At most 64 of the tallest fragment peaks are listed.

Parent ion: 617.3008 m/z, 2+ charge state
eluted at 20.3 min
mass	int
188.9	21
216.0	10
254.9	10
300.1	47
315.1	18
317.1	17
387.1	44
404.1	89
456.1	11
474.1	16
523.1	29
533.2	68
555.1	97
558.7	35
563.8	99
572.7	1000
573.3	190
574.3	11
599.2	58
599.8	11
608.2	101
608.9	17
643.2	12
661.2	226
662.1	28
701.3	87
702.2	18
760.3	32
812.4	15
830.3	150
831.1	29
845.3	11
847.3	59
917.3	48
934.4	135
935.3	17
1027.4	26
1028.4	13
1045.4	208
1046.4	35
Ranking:
1. DALSSVQESQVA | 99%
Formula: C50H84N14O22
Monoisotopic mass: 1232.5885 Da
Mass error: -1.1 ppm
Protein match: Apolipoprotein C-III (APOC3, P02656)
Location: 45-56
Protein's organism: Homo sapiens
Termini: one end was not made by the enzyme
Ion assignments:
317.1 y3
404.1 y4
456.1 b5-H2O
474.1 b5
533.2 y5
555.1 b6-H2O
573.3 b6
574.3 b6 iso1
608.2 precursor-H2O²⁺
661.2 y6
662.1 y6 iso1
701.3 b7
702.2 b7 iso1
760.3 y7
830.3 b8
831.1 b8 iso1
847.3 y8
934.4 y9
935.3 y9 iso1
1027.4 b10-H2O
1045.4 b10
1046.4 b10 iso1

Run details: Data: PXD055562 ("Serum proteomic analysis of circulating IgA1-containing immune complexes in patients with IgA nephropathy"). Biological source: Homo sapiens. Proteins were subjected to digestion with trypsin. Source instrument: LTQ Orbitrap Velos. Low-resolution MS/MS; allow 0.5 m/z on fragment masses.